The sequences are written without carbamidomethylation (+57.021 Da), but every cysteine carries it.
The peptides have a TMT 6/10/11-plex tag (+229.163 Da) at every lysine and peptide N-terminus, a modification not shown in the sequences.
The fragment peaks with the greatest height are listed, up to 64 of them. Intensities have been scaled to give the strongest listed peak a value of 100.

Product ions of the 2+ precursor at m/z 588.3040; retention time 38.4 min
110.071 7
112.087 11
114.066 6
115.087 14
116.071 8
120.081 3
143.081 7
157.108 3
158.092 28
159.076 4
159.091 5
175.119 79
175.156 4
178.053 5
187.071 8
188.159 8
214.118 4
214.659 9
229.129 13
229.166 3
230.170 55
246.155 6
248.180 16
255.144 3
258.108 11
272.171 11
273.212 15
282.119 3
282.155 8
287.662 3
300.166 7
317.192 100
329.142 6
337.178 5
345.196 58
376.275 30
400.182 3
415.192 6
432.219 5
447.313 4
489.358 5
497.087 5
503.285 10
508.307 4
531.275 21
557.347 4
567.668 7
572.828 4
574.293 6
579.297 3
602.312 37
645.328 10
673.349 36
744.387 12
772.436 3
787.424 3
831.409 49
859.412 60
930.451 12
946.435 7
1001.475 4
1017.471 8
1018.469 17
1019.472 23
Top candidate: DWAAADAAR
P(correct): 99%
Precursor error: +0.1 ppm; Share of listed intensity explained: 73%; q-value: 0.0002; Measured neutral mass: 1174.593 Da
Identified fragments: 112.087 Imm-R-NH3; 115.087 internal AA-CO; 143.081 internal AA; 157.108 y1-H2O; 158.092 y1-NH3; 159.076 internal AD-CO; 159.091 Imm-W; 175.119 y1; 187.071 internal AD; 214.118 internal AAA; 229.129 y2-NH3; 230.170 cleaved tag; 246.155 y2; 258.108 internal AAD; 300.166 y3-NH3; 317.192 y3; 329.142 internal AAAD; 345.196 b1; 415.192 y4-NH3; 432.219 y4; 503.285 a2; 531.275 b2; 574.293 y6; 579.297 p-H2O++; 602.312 b3; 645.328 y7; 673.349 b4; 744.387 b5; 831.409 y8; 859.412 b6; 930.451 b7

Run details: Peptides were generated by digestion with trypsin.